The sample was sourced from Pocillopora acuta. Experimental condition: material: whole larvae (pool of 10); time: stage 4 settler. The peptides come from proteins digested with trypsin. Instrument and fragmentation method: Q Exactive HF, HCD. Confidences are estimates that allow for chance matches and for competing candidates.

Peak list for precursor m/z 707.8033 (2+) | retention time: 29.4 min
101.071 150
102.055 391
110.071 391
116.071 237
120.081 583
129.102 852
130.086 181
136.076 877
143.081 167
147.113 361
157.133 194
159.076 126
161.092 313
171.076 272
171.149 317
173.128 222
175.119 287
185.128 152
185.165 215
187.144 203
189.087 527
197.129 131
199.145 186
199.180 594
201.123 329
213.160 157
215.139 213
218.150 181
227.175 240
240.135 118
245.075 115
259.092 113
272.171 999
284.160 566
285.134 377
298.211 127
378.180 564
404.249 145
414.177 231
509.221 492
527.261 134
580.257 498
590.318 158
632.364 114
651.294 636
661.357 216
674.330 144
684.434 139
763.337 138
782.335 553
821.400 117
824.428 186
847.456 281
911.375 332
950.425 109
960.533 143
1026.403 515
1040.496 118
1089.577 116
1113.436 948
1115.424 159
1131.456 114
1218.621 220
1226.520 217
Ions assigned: 1113.436 is y10; 129.102 is y1-H2O; 651.294 is y6; 284.160 is b3-H2O; 378.180 is y3; 782.335 is y7; 189.087 is b2; 1026.403 is y9; 580.257 is y5; 509.221 is y4; 102.055 is immonium E; 147.113 is y1; 911.375 is y8; 201.123 is y2-NH3; 161.092 is a2; 171.076 is b2-H2O; 1226.520 is y11; 218.150 is y2; 130.086 is y1-NH3
Ranked matches:
1. STLSDEMAAMC[Carbamidomethyl]AK	very high
Monoisotopic mass: 1413.5938 Da | Bonds covered: 11 of 12 | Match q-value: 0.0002 | Observed mass: 1413.592 Da | Residues the ladder does not order: S1-T2